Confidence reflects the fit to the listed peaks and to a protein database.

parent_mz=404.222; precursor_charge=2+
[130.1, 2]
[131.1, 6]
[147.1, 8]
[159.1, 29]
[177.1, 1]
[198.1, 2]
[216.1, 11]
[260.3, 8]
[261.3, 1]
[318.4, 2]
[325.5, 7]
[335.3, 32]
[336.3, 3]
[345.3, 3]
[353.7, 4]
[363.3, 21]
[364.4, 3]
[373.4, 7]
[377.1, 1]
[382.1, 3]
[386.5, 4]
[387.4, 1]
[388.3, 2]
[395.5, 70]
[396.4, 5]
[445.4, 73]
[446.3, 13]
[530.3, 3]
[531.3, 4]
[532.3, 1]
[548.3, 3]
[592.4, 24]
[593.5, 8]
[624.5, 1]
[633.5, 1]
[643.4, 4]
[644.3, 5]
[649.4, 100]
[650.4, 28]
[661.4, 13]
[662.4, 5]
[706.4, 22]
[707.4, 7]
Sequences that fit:
* TGGFGQIK, probability 99%
Formula: C36H58N10O11
Matched intensity: 87%
Neutral mass: 806.429 Da
Order taken from the database: none
Annotation:
130.1 y1-NH3
131.1 a2
147.1 y1
159.1 b2
198.1 b3-H2O
216.1 b3
260.3 y2
353.7 y7^2
363.3 b4
364.4 b4 M+1
388.3 y3
395.5 prec-H2O^2
445.4 y4
446.3 y4 M+1
530.3 b6-H2O
531.3 b6-NH3
532.3 b6-NH3 M+1
548.3 b6
592.4 y5
593.5 y5 M+1
643.4 b7-H2O
644.3 b7-NH3
649.4 y6
650.4 y6 M+1
661.4 b7
662.4 b7 M+1
706.4 y7
707.4 y7 M+1

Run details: Organisms in this study: Bathymodiolus thermophilus and Bathymodiolus azoricus. Experimental condition: material: gill tissue. Proteolysis: trypsin. MS2 resolution: low (0.5 m/z tolerance).